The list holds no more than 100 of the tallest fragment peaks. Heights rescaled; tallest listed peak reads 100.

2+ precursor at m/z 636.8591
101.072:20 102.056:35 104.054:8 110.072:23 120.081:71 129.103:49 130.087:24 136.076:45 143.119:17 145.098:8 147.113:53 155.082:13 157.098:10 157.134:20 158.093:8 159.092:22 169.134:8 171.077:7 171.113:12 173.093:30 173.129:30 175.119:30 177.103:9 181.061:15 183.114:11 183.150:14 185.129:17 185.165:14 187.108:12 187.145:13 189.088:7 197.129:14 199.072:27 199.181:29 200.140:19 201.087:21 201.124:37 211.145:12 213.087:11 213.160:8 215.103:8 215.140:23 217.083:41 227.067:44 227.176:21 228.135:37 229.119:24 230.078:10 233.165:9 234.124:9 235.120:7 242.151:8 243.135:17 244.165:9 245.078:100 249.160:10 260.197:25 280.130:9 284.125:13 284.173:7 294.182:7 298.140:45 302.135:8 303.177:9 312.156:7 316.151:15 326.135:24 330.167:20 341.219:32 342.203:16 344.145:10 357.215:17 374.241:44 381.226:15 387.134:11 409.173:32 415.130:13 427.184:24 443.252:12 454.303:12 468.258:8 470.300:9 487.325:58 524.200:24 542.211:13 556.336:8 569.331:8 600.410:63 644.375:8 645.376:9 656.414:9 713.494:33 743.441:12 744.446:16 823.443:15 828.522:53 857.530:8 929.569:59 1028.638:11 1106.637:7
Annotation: y1+ +K (147.113); y2+ +I (260.197); y3+ +N (374.241); y4+ +L (487.325); y5+ +I (600.410); y6+ +I (713.494); y7+ +D (828.522); y8+ +T (929.569); y9+ +V (1028.638); b2+ +ED (245.078); b3+ +V (344.145); y1-H2O+ (129.103); y1-NH3+ (130.087); y3-NH3+ (357.215); y4-NH3+ (470.300); b2-H2O+ (227.067); b3-H2O+ (326.135); b4-H2O+ (427.184); b5-H2O+ (542.211); a1+ (102.056); a2+ (217.083); a3+ (316.151); internal-TDI-H2O (312.156); internal-TDI (330.167); internal-ILN (341.219); internal-DII (342.203); internal-TDII (443.252); internal-IILN (454.303)
Proposed sequence: EDVTDIILNIK (0.99)
Molecular formula: C56H97N13O20
Monoisotopic mass: 1271.6973 Da
Backbone bonds with an ion: 9 of 10
Observed mass: 1271.704 Da

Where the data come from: enzyme=trypsin. The measurements used Q Exactive HF as the mass spectrometer and HCD for fragmentation.